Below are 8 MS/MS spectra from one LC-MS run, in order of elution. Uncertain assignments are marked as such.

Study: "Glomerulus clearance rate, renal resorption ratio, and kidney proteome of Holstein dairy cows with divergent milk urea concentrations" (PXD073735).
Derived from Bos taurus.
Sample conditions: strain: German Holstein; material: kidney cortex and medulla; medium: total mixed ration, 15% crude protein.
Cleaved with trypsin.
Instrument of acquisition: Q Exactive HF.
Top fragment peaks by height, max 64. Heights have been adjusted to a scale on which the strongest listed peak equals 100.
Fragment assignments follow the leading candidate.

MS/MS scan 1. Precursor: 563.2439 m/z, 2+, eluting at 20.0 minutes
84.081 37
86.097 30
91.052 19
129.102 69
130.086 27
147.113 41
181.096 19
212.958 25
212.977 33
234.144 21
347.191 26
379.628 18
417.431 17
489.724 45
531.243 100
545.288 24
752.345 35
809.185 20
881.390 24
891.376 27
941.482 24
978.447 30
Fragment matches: 84.08 -> immonium K-NH3, 86.10 -> immonium L/I, 129.10 -> y1-H2O, 130.09 -> y1-NH3, 147.11 -> y1, 181.10 -> b2-CH4SO, 347.19 -> y3, 489.72 -> y8²⁺, 531.24 -> parent-CH4SO²⁺, 752.35 -> y6, 881.39 -> y7, 978.45 -> y8
ID: M[Oxidation]PEEM[Dioxidation]LAEK
Confidence: probable
Theoretical neutral mass: 1124.4730 Da
Explained intensity: 68%
Neutral mass: 1124.473 Da

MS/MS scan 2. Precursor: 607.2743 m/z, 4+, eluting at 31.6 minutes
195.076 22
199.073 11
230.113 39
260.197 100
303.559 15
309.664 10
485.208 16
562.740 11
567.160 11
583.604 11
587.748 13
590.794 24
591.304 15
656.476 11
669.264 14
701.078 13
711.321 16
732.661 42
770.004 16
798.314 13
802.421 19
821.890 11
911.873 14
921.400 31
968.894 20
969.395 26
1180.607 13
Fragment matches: 230.11 -> b2, 260.20 -> y2, 590.79 -> y11²⁺, 732.66 -> y19³⁺, 802.42 -> y7, 911.87 -> b16²⁺, 1180.61 -> y11
ID: TQDEC[Propionamide]HIEM[Oxidation]APGSHAQEVDIK at M+1
Confidence: favoured
Neutral mass: 2425.068 Da (M+1 peak)

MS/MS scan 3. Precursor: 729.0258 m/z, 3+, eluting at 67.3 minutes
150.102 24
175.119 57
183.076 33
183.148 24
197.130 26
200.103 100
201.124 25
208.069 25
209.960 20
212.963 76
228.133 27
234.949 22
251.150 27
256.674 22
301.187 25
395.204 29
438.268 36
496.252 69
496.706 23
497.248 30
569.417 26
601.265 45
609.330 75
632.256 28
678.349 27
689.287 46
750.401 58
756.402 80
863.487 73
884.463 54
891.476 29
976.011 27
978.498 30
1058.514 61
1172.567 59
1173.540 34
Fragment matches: 175.12 -> y1, 183.08 -> b2-NH3, 200.10 -> b2, 228.13 -> int(QV), 395.20 -> y3, 438.27 -> int(PLLN), 496.25 -> y4, 609.33 -> y5, 689.29 -> b6, 756.40 -> y6, 884.46 -> y7, 1058.51 -> y8, 1172.57 -> y9
ID: AQVNEM[Oxidation]PLLNC[Propionamide]QFLTGYR at M+1
Confidence: secure
Theoretical neutral mass: 2183.0503 Da
Explained intensity: 49%
Taxon: Bos taurus
Neutral mass: 2184.056 Da (M+1 peak)

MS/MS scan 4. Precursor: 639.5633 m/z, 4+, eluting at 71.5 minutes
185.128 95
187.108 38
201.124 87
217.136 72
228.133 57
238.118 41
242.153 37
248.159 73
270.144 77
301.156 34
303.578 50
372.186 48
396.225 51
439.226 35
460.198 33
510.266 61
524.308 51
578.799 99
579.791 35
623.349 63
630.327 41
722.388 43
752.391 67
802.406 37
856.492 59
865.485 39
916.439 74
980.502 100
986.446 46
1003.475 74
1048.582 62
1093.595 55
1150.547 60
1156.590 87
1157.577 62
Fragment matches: 228.13 -> b2, 248.16 -> y2, 372.19 -> int(NSVA), 396.23 -> b4-H2O, 524.31 -> y4, 722.39 -> b8-H2O, 802.41 -> y6, 916.44 -> y7, 986.45 -> y8-NH3, 1003.48 -> y8, 1150.55 -> y9
ID: INSVAPGTIYSETAFSNYDYLTK at M+1
Confidence: probable
Theoretical neutral mass: 2553.2275 Da
Explained intensity: 30%
Taxon: Bos taurus
Neutral mass: 2554.224 Da (M+1 peak)

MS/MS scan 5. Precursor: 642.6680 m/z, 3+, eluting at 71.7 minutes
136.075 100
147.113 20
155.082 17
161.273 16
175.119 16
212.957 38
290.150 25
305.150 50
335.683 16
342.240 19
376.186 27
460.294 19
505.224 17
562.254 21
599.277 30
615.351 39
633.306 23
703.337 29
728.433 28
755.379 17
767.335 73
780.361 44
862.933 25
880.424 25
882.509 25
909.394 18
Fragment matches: 136.08 -> immonium Y, 147.11 -> y1, 155.08 -> int(PG), 599.28 -> y11²⁺, 615.35 -> b6, 703.34 -> y7-CH4SO, 728.43 -> b7, 767.34 -> y7, 880.42 -> y8, 882.51 -> b9
ID: SPGIIFIPGYISNM[Oxidation]NGTK at M+1
Confidence: probable
Theoretical neutral mass: 1923.9764 Da
Explained intensity: 50%
Taxon: Bos taurus
Neutral mass: 1924.982 Da (M+1 peak)

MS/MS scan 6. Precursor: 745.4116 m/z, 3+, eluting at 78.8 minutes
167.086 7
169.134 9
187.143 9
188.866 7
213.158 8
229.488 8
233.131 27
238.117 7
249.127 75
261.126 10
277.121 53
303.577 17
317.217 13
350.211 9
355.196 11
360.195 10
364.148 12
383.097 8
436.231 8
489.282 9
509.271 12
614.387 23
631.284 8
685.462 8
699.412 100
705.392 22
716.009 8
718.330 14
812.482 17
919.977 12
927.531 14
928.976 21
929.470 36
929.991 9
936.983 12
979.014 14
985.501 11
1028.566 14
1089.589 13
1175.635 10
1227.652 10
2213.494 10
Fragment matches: 350.21 -> y6²⁺, 355.20 -> int(VPTG), 364.15 -> int(FTD), 489.28 -> y4, 509.27 -> b6, 699.41 -> y6, 705.39 -> b8, 927.53 -> y8, 1028.57 -> y9, 1175.64 -> y10
ID: PSPGVAPVPTGVFTDIPISNIR
Confidence: probable
Theoretical neutral mass: 2233.2107 Da
Explained intensity: 30%
Taxon: Bos taurus
Neutral mass: 2233.213 Da

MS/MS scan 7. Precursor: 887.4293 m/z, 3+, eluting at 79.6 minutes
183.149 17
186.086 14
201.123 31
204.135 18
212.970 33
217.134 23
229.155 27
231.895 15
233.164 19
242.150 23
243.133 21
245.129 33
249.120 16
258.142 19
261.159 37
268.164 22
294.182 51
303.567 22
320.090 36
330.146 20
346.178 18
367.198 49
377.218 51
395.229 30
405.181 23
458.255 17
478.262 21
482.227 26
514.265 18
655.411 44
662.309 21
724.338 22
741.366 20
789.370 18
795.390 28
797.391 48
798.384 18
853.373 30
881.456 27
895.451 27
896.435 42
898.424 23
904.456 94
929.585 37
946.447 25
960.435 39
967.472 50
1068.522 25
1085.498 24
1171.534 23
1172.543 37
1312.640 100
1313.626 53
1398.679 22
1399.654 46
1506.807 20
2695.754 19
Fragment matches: 204.14 -> y2, 258.14 -> int(LSG), 294.18 -> int(PPV), 320.09 -> b3, 346.18 -> int(TPF), 367.20 -> y3, 395.23 -> int(PPVT), 482.23 -> y4, 724.34 -> y6, 795.39 -> y7, 853.37 -> b8, 895.45 -> y17-H2O²⁺, 896.44 -> y8, 904.46 -> y17²⁺, 967.47 -> y9, 1068.52 -> y10, 1312.64 -> y12
ID: GM[Oxidation]DLSGIYPPVTTPFTATAE[Methyl]VDYGK
Confidence: uncertain
Neutral mass: 2659.266 Da

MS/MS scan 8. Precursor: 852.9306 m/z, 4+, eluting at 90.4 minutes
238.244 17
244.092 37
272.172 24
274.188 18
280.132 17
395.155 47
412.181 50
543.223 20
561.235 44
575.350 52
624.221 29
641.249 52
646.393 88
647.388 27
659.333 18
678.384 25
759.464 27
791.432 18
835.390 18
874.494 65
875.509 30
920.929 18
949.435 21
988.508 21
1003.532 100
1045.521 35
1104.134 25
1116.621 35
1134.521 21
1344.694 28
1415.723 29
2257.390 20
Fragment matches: 244.09 -> b3, 274.19 -> y2, 543.22 -> b6-H2O, 561.24 -> b6, 575.35 -> y5, 641.25 -> int(PDEQGN), 646.39 -> y6, 759.46 -> y7, 791.43 -> y15-H2O²⁺, 874.49 -> y8, 1003.53 -> y9, 1116.62 -> y10, 1344.69 -> y12, 1415.72 -> y13
ID: GADMSVPDEQGNPPLWLALANNLEDIASTLVR at M+2
Confidence: probable
Theoretical neutral mass: 3405.6875 Da
Explained intensity: 57%
Taxon: Bos taurus
Neutral mass: 3407.693 Da (M+2 peak)